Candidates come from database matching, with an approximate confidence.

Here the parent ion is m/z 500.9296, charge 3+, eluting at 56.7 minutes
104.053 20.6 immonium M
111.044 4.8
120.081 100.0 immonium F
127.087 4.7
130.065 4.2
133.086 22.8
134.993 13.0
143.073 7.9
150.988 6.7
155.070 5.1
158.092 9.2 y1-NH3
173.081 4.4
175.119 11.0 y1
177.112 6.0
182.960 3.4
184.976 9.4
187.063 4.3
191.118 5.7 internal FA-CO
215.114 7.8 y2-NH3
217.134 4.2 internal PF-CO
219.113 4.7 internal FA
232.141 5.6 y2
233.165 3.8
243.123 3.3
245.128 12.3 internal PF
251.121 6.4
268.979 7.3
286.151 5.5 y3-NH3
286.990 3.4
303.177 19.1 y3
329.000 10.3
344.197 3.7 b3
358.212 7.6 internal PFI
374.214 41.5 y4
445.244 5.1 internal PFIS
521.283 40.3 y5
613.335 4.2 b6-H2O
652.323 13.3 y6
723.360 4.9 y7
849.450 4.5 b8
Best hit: VPFISSFAMFAAGR
Match probability: 0.75
Alternative assignments: VPFVSTFAMFAAGR - 0.25
The fragments do not clearly separate these candidates.
Observed mass: 1499.767 Da

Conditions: Taxonomy: Roseburia intestinalis L1-82. Experimental condition: strain: L1-82; genome: PRJNA30005; medium: YCFA with 0.5% acetylated galactoglucomannan; time: mid-exponential phase. Cleaved with trypsin. Mass spectrometer Q Exactive, fragmentation HCD.